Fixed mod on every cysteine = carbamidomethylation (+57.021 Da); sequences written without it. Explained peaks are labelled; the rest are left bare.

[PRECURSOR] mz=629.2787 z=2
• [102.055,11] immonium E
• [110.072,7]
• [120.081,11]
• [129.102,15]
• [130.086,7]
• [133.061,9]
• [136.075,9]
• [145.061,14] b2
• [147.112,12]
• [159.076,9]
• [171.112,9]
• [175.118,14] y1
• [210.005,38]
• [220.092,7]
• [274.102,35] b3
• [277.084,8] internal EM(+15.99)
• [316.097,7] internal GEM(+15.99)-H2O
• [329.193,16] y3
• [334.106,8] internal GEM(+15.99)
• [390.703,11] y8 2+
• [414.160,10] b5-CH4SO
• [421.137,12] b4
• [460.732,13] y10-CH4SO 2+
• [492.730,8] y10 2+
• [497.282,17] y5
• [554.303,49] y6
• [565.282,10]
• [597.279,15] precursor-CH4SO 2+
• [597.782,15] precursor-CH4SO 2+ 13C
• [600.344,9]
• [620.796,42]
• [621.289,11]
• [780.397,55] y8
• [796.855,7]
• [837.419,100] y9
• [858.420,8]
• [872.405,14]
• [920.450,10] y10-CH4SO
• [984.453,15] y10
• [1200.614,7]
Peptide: SGEM(+15.99)GPEGPAGPR, near certain
Formula: C50H80N16O20S
Bonds covered: 8 of 12
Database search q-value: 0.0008
Protein match: Collagen alpha-1(I) chain-like (LOC116294868, A0A6P8I0K1)
Residues: 702-714
Stretches of unproven order: S1-G2, P6-E7, P9-A10, G11-P12

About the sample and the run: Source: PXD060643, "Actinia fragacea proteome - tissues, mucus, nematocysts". The biological source of the sample is Actinia fragacea. Recorded for this sample: extract: SDT buffer protein extract, trypsin digest. Digestion of the proteins employed trypsin. The mass spectrometer was Q Exactive HF.